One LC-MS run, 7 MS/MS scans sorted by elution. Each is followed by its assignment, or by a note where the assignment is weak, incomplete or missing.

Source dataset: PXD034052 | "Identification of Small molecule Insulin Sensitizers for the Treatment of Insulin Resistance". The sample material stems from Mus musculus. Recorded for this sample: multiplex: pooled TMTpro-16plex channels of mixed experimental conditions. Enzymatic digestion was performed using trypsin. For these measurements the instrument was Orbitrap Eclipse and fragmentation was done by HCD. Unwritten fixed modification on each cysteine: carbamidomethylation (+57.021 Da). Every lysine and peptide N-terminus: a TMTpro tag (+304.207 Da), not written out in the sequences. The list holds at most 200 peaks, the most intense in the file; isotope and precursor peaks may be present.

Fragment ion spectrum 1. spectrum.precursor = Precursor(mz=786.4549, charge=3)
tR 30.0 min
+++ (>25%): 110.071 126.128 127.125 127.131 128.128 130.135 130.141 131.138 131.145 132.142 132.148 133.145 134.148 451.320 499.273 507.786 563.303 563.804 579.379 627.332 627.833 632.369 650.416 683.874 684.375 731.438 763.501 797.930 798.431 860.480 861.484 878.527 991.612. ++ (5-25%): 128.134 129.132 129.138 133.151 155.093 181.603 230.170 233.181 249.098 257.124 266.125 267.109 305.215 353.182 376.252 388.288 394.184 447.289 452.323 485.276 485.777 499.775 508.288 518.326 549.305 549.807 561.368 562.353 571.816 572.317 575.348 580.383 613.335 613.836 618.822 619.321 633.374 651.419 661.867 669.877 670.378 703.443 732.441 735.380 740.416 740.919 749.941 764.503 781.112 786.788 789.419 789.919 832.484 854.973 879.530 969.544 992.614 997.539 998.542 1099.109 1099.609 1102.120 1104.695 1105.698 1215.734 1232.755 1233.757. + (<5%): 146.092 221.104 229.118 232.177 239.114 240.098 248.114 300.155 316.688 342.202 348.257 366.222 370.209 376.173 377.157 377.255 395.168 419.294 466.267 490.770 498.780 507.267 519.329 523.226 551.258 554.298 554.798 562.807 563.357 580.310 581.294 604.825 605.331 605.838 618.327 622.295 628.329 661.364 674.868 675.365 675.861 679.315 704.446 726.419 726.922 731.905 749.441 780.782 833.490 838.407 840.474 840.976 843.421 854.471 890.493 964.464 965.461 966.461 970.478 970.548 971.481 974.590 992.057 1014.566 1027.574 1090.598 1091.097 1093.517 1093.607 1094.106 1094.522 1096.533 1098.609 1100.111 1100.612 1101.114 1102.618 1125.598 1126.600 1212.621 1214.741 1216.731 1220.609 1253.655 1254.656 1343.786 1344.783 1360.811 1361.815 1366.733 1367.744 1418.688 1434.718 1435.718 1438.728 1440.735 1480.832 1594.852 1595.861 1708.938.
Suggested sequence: AAAGGVEHQQLLDLAQK
Confidence: 99%
Share of listed intensity explained: 83%; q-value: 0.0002; Order taken from the database: none
Peak labels: Imm-H 110.071, reporter 126.128, reporter 127.125, reporter 127.131, reporter 128.128, reporter 128.134, reporter 129.132, reporter 129.138, reporter 130.135, reporter 130.141, reporter 131.138, reporter 131.145, reporter 132.142, reporter 132.148, reporter 133.145, reporter 133.151, reporter 134.148, internal VE 229.118, internal EH-CO 239.114, internal EH-H2O 249.098, internal QQ 257.124, internal HQ 266.125, internal EH 267.109, internal DLA 300.155, intact tag 305.215, internal LLD 342.202, a1 348.257, internal QQL 370.209, b1 376.252, internal EHQ-H2O 377.157, b1 M+1 377.255, internal HQQ 394.184, internal EHQ 395.168, a2 419.294, b2 447.289, y1 451.320, y1 M+1 452.323, b8(2+) 499.273, b8(2+) M+1 499.775, internal HQQL 507.267, b3 518.326, b3 M+1 519.329, internal EHQQ 523.226, b9-H2O(2+) 554.298, b9-H2O(2+) M+1 554.798, y2-H2O 561.368, y2-NH3 562.353, b9(2+) 563.303, y2-NH3 M+1 563.357, b9(2+) M+1 563.804, b4 575.348, y2 579.379, y2 M+1 580.383, b10-H2O(2+) 618.327, b10-NH3(2+) 618.822, b10-NH3(2+) M+1 619.321, b10(2+) 627.332, b10(2+) M+1 627.833, b5 632.369, b5 M+1 633.374, y3 650.416, y3 M+1 651.419, b11-H2O(2+) 674.868, b11-NH3(2+) 675.365, b11-NH3(2+) M+1 675.861, b11(2+) 683.874, b11(2+) M+1 684.375, a6 703.443, a6 M+1 704.446, b6 731.438, b12-NH3(2+) 731.905, b6 M+1 732.441, b12(2+) 740.416, b12(2+) M+1 740.919, y10(2+) 749.441, y4 763.501, y4 M+1 764.503, precursor-NH3(3+) 780.782, precursor-NH3(3+) M+1 781.112, b13-NH3(2+) 789.419, b13-NH3(2+) M+1 789.919, b13(2+) 797.930, b13(2+) M+1 798.431, a7 832.484, a7 M+1 833.490, b14(2+) 854.471, b14(2+) M+1 854.973, b7 860.480, b7 M+1 861.484, y5 878.527, y5 M+1 879.530, a8 969.544, a8 M+1 970.548, y6-NH3 974.590, y6 991.612, y6 M+1 992.614, b8 997.539, b8 M+1 998.542, y7 1104.695, y7 M+1 1105.698, b9 1125.598, b9 M+1 1126.600, y8-H2O 1214.741, y8-NH3 1215.734, y8-NH3 M+1 1216.731, y8 1232.755, y8 M+1 1233.757, b10 1253.655, b10 M+1 1254.656, y9-NH3 1343.786, y9-NH3 M+1 1344.783, y9 1360.811, y9 M+1 1361.815, b11 1366.733, b11 M+1 1367.744, b13 1594.852, b13 M+1 1595.861

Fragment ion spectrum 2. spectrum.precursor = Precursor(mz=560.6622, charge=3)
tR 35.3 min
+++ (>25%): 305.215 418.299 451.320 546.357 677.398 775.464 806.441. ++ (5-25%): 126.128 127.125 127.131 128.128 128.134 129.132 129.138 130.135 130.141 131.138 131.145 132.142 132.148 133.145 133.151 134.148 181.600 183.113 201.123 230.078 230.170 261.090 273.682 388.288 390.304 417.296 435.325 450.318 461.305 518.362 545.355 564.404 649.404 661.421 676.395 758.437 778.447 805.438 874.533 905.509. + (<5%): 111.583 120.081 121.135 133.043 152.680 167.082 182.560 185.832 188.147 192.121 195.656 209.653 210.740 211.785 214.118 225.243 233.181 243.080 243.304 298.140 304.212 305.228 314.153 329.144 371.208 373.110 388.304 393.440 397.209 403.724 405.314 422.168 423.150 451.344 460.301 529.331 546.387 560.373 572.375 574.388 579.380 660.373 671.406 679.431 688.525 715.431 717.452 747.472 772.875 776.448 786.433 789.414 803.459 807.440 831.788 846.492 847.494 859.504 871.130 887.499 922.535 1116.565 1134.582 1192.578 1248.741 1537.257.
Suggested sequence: LQMEVND[Dehydrated]IK
Confidence: 90%
Share of listed intensity explained: 72%; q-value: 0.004; Order taken from the database: none
Peak labels: reporter 126.128, reporter 127.125, reporter 127.131, reporter 128.128, reporter 128.134, reporter 129.132, reporter 129.138, reporter 130.135, reporter 130.141, reporter 131.138, reporter 131.145, reporter 132.142, reporter 132.148, reporter 133.145, reporter 133.151, reporter 134.148, internal VN 214.118, internal ME-H2O 243.080, internal ME 261.090, intact tag 305.215, a1 390.304, b1 418.299, y1 451.320, a2 518.362, b2-NH3 529.331, b2 546.357, y2 564.404, a3 649.404, b3-NH3 660.373, y3 661.421, b3 677.398, y4-NH3 758.437, y4 775.464, a4 778.447, b4-NH3 789.414, b4 806.441, b4 M+1 807.440, y5 874.533, b5-H2O 887.499, b5 905.509, b7 1116.565

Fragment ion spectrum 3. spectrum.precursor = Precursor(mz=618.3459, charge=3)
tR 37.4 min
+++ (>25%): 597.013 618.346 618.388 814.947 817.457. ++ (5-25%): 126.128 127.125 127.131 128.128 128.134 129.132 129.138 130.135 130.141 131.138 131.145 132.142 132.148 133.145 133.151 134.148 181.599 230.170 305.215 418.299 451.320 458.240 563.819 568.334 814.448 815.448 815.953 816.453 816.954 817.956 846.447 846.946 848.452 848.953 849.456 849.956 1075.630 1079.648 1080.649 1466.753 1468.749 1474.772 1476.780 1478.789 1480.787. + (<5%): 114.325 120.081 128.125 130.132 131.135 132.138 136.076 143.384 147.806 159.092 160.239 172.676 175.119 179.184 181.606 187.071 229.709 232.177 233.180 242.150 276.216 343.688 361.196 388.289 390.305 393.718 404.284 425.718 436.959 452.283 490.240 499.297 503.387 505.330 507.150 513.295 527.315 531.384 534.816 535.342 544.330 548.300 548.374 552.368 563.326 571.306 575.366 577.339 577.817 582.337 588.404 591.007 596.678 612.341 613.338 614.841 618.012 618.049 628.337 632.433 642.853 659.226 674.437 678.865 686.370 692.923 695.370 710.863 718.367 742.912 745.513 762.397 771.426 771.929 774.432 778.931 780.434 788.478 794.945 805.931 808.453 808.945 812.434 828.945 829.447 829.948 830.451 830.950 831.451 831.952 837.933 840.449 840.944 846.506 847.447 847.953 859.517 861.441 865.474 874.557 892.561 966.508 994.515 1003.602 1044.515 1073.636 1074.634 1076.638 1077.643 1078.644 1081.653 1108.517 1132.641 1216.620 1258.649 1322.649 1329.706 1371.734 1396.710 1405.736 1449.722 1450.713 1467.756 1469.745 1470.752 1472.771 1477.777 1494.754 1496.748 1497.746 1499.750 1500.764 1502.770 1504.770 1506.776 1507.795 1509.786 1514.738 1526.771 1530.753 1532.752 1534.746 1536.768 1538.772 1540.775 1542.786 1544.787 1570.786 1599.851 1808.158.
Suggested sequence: LITLEEEM[Oxidation]TK plus a sodium ion in place of a proton (+21.982 Da), site not determined
Confidence: 40%
Peak labels: reporter 126.128, reporter 127.125, reporter 127.131, reporter 128.125, reporter 128.128, reporter 128.134, reporter 129.132, reporter 129.138, reporter 130.132, reporter 130.135, reporter 130.141, reporter 131.135, reporter 131.138, reporter 131.145, reporter 132.138, reporter 132.142, reporter 132.148, reporter 133.145, reporter 133.151, reporter 134.148, intact tag 305.215, a1 390.305, y4-CH4SO(2+) 393.718, b1 418.299, y4(2+) 425.718, y1 451.320, y5-CH4SO(2+) 458.240, y5(2+) 490.240, a2 503.387, b2 531.384, y2-NH3 535.342, y2 552.368, precursor-CH4SO(3+) 597.013, precursor-H2O(3+) 612.341, precursor(3+) 618.346, b3 632.433, y9-CH4SO(2+) 686.370, y9(2+) 718.367, b4 745.513, b5 874.557, b6 1003.602, y6-CH4SO 1044.515, y6 1108.517, y8-CH4SO 1258.649, y8 1322.649, y9-CH4SO 1371.734

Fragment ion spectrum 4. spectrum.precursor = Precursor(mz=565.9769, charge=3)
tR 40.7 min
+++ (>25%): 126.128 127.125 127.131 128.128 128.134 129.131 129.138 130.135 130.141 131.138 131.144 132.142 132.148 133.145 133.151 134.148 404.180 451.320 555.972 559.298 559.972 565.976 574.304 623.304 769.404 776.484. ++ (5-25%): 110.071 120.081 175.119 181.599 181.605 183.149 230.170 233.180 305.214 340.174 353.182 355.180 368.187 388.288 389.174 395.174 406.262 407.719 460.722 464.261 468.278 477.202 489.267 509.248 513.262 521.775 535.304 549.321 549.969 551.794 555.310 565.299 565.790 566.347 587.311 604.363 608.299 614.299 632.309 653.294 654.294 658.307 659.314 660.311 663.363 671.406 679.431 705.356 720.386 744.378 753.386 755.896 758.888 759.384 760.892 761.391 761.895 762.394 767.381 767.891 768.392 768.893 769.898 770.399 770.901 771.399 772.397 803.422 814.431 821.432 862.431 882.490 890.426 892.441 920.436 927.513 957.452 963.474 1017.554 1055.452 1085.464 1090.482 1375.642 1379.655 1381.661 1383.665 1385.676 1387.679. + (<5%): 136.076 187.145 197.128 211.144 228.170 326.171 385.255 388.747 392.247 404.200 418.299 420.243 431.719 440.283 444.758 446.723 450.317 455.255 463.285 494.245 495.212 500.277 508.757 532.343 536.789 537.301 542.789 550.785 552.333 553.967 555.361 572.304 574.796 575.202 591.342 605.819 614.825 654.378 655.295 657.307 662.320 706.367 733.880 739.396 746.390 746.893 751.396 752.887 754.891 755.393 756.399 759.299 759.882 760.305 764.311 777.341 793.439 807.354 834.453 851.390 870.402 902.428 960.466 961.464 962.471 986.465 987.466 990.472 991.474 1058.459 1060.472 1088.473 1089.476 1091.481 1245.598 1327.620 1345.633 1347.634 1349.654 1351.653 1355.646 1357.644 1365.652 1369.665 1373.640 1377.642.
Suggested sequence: no confident match

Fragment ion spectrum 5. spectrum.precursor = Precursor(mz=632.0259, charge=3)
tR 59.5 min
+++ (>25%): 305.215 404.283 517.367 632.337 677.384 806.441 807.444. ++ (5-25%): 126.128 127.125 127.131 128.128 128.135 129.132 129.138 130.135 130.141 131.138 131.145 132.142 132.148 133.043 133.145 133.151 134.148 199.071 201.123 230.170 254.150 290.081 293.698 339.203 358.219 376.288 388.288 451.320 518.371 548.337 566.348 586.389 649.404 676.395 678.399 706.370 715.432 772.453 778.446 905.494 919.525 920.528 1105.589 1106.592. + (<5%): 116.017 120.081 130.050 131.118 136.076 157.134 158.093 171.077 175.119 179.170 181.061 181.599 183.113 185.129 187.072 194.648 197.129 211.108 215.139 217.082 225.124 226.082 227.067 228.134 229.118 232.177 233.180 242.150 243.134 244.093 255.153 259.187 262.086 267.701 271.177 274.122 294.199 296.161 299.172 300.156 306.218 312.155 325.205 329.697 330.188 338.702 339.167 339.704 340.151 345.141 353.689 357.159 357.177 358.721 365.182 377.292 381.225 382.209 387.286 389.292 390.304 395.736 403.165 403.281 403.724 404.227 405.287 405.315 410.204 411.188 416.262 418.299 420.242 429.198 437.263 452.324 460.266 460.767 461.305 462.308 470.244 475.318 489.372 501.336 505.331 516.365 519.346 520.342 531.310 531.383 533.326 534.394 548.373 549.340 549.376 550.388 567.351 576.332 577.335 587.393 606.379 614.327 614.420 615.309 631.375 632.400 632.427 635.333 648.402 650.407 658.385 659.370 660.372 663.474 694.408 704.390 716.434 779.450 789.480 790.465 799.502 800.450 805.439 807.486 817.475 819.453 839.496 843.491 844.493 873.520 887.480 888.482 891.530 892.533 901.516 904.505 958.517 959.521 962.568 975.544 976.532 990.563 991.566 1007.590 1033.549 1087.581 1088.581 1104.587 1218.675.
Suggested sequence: VLCELADLQD[Dehydrated]K
Confidence: 85%
Share of listed intensity explained: 64%; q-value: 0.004; Order taken from the database: C3-E4
Peak labels: reporter 126.128, reporter 127.125, reporter 127.131, reporter 128.128, reporter 128.135, reporter 129.132, reporter 129.138, reporter 130.135, reporter 130.141, reporter 131.138, reporter 131.145, reporter 132.142, reporter 132.148, Imm-C(cam) 133.043, reporter 133.145, reporter 133.151, reporter 134.148, internal LA-CO 157.134, internal LA 185.129, internal AD 187.072, internal DL-CO 201.123, internal EL-CO 215.139, internal EL-H2O 225.124, internal QD[Dehydrated] 226.082, internal DL 229.118, internal LQ 242.150, internal EL 243.134, internal CE-CO 262.086, internal LC 274.122, internal CE 290.081, internal LAD 300.156, intact tag 305.215, intact tag M+1 306.218, y3-H2O(2+) 329.697, y3-NH3(2+) 330.188, y3(2+) 338.702, internal LQD[Dehydrated] 339.167, internal DLQ 357.177, a1 376.288, a1 M+1 377.292, internal LCE 403.165, b1 404.283, b1 M+1 405.287, internal ELAD 429.198, y1 451.320, y1 M+1 452.324, a2 489.372, b2 517.367, b2 M+1 518.371, y2-NH3 531.310, y2 548.337, y2 M+1 549.340, a3 649.404, a3 M+1 650.407, y3-H2O 658.385, y3-NH3 659.370, y3-NH3 M+1 660.372, y3 676.395, y4-NH3 772.453, a4 778.446, a4 M+1 779.450, y4 789.480, b4 806.441, b4 M+1 807.444, y5-NH3 887.480, y5-NH3 M+1 888.482, a5 891.530, a5 M+1 892.533, b5-H2O 901.516, y5 904.505, b5 919.525, b5 M+1 920.528, y6-NH3 958.517, y6-NH3 M+1 959.521, a6 962.568, y6 975.544, b6 990.563, b6 M+1 991.566, b7-H2O 1087.581, b7-H2O M+1 1088.581, b7 1105.589, b7 M+1 1106.592, b8 1218.675

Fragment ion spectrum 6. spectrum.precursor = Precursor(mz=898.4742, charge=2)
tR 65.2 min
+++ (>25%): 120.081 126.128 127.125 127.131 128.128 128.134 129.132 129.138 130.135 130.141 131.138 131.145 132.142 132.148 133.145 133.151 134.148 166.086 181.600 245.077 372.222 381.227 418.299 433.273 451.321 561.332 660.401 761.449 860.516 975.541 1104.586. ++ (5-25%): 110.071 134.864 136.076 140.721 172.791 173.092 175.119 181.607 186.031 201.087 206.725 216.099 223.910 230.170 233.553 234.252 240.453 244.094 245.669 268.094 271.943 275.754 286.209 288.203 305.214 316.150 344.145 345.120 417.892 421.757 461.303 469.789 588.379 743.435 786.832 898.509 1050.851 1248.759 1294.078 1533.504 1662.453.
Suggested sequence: QQVTVDEVLAEGGF
Confidence: 99%
Share of listed intensity explained: 71%; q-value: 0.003; Order taken from the database: V8-G13
Peak labels: Imm-F 120.081, reporter 126.128, reporter 127.125, reporter 127.131, reporter 128.128, reporter 128.134, reporter 129.132, reporter 129.138, reporter 130.135, reporter 130.141, reporter 131.138, reporter 131.145, reporter 132.142, reporter 132.148, reporter 133.145, reporter 133.151, reporter 134.148, y1 166.086, internal AE-CO 173.092, internal AE 201.087, internal EGG 244.094, internal DE 245.077, intact tag 305.214, internal TVD 316.150, internal VDE 344.145, b1 433.273, b2 561.332, b3 660.401, b4-H2O 743.435, b4 761.449, b5 860.516, b6 975.541, b7 1104.586

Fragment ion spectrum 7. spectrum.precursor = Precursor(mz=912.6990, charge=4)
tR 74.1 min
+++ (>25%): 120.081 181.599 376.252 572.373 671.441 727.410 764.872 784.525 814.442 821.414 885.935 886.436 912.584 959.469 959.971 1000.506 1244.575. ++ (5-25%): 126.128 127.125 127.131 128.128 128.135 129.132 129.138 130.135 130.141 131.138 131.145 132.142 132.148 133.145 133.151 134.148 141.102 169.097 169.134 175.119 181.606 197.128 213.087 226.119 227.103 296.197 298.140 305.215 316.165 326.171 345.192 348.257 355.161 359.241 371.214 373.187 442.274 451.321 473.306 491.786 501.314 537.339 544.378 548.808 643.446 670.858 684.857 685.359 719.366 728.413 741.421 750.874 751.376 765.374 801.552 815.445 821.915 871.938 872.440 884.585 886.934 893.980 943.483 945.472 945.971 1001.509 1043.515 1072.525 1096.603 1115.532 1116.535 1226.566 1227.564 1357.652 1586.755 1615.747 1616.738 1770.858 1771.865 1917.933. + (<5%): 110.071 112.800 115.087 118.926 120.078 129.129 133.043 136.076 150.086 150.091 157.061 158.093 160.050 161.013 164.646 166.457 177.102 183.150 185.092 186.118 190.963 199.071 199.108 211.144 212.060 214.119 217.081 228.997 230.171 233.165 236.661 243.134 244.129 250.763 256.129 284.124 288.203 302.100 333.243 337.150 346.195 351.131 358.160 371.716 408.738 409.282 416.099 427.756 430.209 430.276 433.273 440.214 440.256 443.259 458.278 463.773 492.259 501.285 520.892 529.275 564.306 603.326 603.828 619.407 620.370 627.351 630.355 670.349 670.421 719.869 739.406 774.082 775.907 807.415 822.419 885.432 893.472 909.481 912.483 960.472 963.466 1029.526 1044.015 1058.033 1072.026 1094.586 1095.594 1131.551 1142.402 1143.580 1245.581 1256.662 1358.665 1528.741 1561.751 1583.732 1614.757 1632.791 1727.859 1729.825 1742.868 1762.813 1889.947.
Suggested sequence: QFRPPMGSYCLEFPAGFIEDGESPEAAALR as its M+1 isotope
Confidence: 99%
Share of listed intensity explained: 60%; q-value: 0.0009; Order taken from the database: F2-S8
Peak labels: Imm-F 120.081, reporter 126.128, reporter 127.125, reporter 127.131, reporter 128.128, reporter 128.135, reporter 129.129, reporter 129.132, reporter 129.138, reporter 130.135, reporter 130.141, reporter 131.138, reporter 131.145, reporter 132.142, reporter 132.148, Imm-C(cam) 133.043, reporter 133.145, reporter 133.151, reporter 134.148, Imm-Y 136.076, internal PA-CO 141.102, y1-NH3 158.093, internal PA 169.097, y1 175.119, internal SP 185.092, internal ES-H2O 199.071, internal PE-CO 199.108, internal AAA 214.119, internal ES 217.081, internal PAG 226.119, internal PE 227.103, internal LE 243.134, y2 288.203, internal PEA 298.140, internal EDG 302.100, intact tag 305.215, internal FPA 316.165, internal IED 358.160, y3 359.241, internal FPAG 373.187, b4-NH3(2+) 408.738, y4 430.276, b1 433.273, internal PEAAA 440.214, y5 501.314, b8(2+) 603.326, b8(2+) M+1 603.828, y6 630.355, b9(2+) 684.857, b9(2+) M+1 685.359, y7 727.410, y7 M+1 728.413, b10(2+) 764.872, b10(2+) M+1 765.374, y8 814.442, y8 M+1 815.445, b11(2+) 821.414, b11(2+) M+1 821.915, b11(2+) M+2 822.419, b12(2+) 885.935, b12(2+) M+1 886.436, b12(2+) M+2 886.934, y9 943.483, b13(2+) 959.469, b13(2+) M+1 959.971, b13(2+) M+2 960.472, y10 1000.506, y10 M+1 1001.509, b15(2+) 1043.515, b15(2+) M+1 1044.015, b16(2+) 1072.026, b16(2+) M+1 1072.525, y11 1115.532, y11 M+1 1116.535, y12-H2O 1226.566, y12-H2O M+1 1227.564, y12 1244.575, y12 M+1 1245.581, y13 1357.652, y13 M+1 1358.665, b10 1528.741, y15 1561.751, y16-NH3 1615.747, y16-NH3 M+1 1616.738, y16 1632.791, y17 1729.825, a12 1742.868, b12 1770.858, b12 M+1 1771.865, a13 1889.947, b13 1917.933